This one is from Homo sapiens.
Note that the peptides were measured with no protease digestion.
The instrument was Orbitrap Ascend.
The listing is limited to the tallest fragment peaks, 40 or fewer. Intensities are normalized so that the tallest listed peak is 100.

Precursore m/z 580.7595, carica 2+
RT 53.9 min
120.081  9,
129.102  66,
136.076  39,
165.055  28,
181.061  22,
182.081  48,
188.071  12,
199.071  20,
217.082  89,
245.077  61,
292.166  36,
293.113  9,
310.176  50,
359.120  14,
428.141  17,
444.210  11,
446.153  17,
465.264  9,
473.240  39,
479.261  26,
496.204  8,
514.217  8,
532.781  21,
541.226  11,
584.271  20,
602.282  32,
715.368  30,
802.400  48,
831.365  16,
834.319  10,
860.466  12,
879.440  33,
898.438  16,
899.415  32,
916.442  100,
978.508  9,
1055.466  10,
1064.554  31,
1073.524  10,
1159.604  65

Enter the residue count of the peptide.
A total of 9 residues.

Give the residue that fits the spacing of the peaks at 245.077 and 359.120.
Observed difference: 114.043. Matching residue: asparagine (N). Residue mass: 114.043.

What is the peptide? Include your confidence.
DENSLEYKY (confidence 99%)

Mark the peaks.
y7 916.442, a2 217.082, b2 245.077, y2 310.176, y1 182.081, y6 802.400, immonium Y 136.076, y3 473.240, y2-H2O 292.166, y4 602.282, y7-NH3 899.415, y5 715.368, y4-H2O 584.271, b4-H2O 428.141, b4 446.153, y7-H2O 898.438, b3 359.120, internal-ENSL 444.210, b5-H2O 541.226, b7-NH3 834.319, internal-EY 293.113